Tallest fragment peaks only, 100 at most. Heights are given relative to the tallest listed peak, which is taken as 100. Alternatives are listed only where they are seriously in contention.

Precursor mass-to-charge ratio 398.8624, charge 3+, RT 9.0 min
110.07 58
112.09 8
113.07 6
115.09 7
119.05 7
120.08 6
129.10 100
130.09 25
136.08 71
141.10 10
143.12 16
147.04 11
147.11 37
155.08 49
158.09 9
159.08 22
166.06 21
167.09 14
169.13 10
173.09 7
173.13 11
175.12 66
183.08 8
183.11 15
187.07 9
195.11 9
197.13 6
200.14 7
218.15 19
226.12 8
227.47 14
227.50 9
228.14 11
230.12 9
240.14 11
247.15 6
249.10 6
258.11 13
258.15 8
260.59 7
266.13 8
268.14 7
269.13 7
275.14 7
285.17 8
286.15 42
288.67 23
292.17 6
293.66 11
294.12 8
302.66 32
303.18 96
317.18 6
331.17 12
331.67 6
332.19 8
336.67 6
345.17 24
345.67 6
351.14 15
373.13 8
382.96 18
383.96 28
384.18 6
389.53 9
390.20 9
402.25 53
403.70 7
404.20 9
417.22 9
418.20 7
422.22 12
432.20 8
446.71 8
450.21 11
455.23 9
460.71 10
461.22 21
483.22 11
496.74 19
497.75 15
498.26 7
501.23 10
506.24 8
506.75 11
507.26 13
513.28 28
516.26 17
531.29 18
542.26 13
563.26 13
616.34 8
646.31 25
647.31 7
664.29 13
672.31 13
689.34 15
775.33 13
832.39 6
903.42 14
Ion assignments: y1 +R (175.12), y2 +Q (303.18), y3 +V (402.25), y4 +E (531.29), y5 +D (646.31), y6 +E(+57.02) (832.39), y7 +A (903.42), y8(2+) +K (516.26), b2 +YK (292.17), b4(2+) +AE(+57.02) (275.14), b5 +D (664.29), b7(2+) +EV (446.71), y1-17 (158.09), y2-18 (285.17), y2-17 (286.15), y4-18 (513.28), y8-18(2+) (507.26), b6-18 (775.33), immonium R-17 (112.09), immonium Y (136.08)
Peptide call: YKAE(+57.02)DEVQR
Probability correct: 65%
Lower-ranked matches: YKAED(+57.02)EVQR 25%
Neutral mass: 1193.565 Da

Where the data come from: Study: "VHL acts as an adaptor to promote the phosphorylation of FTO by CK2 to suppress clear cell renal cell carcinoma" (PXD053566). The sample is from Homo sapiens. enzyme=trypsin. Tandem mass spectra were obtained on Q Exactive HF by means of HCD fragmentation.